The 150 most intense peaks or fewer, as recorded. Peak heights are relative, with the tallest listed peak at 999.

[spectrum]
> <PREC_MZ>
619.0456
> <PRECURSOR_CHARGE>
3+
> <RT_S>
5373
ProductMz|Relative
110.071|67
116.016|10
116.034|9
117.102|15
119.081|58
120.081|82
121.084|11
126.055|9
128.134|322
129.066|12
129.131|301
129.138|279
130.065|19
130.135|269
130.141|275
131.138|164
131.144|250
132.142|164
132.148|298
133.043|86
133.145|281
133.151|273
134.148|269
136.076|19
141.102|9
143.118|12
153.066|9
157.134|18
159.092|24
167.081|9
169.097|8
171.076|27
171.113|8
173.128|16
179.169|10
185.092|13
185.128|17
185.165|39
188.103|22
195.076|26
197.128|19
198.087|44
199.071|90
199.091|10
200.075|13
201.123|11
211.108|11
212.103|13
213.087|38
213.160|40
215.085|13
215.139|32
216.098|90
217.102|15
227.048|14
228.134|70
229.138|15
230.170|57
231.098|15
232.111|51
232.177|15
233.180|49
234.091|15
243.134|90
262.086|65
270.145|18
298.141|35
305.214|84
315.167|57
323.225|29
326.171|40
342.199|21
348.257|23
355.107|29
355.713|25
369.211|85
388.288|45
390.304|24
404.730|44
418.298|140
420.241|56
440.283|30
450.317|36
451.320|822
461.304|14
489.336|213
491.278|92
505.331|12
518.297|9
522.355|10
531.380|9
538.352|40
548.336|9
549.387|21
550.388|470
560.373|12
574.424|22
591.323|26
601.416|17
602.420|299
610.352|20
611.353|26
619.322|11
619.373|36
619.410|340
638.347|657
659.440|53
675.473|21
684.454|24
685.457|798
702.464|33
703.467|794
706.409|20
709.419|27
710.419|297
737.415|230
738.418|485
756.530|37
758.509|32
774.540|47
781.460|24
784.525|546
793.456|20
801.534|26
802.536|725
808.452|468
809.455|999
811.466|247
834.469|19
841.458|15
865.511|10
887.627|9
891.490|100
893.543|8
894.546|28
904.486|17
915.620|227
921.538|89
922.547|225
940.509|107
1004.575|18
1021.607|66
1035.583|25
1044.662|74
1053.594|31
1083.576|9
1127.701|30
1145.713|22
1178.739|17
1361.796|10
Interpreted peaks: y1 at 451.320, b4-H2O at 685.457, b4 at 703.467, b5 at 802.536, b5-H2O at 784.525, y2 at 550.388, reporter at 128.134, reporter at 129.131, b3 at 602.420, reporter at 132.148, y3 at 710.419, reporter at 133.145, reporter at 129.138, reporter at 130.141, reporter at 133.151, reporter at 130.135, reporter at 134.148, reporter at 131.144, y4 at 811.466, b6 at 915.620, b2 at 489.336, reporter at 131.138, reporter at 132.142, b1 at 418.298, y5 at 940.509, int. LE at 243.134, immonium C(cam) at 133.043, whole tag at 305.214, b7 at 1044.662, int. TC(cam) at 262.086, a5 at 774.540, int. VL at 213.160, int. VL-CO at 185.165, int. ET-H2O at 213.087, int. LT at 215.139, y6 at 1053.594, b8-H2O at 1127.701, y3^2+ at 355.713, y6-H2O at 1035.583, a1 at 390.304, b8 at 1145.713, a3 at 574.424, a4 at 675.473, y4-H2O at 793.456, int. LT-H2O at 197.128, int. AL-CO at 157.134, int. AL at 185.128, int. TV-CO at 173.128, int. TC(cam)-CO at 234.091, int. ET at 231.098, int. TV at 201.123, y6-H2O^2+ at 518.297, a6 at 887.627
First choice: (tmtpro)-LALTVLETC(cam)VK(tmtpro)
Confidence: 99%
Modified residues: a TMTpro tag on the N-terminus, carbamidomethylation on C9 and a TMTpro tag on K11
Formula: C71[13C]14H149N15[15N]4O23S
Calculated monoisotopic mass: 1854.1146 Da
Error: +0.2 ppm
Intensity explained: 62%
Backbone bonds with an ion: 10 of 10
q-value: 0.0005
Precursor neutral mass: 1854.115 Da

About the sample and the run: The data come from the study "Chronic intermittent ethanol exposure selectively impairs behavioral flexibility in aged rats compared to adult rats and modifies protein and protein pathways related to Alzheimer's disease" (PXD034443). The analysed material came from Rattus norvegicus. The sample: material: hippocampus; time: aged (70 weeks old at start); tmt mix: ethanol gavage and water gavage rats; fraction: 5. Cleaved with trypsin. Acquisition instrument: Q Exactive HF.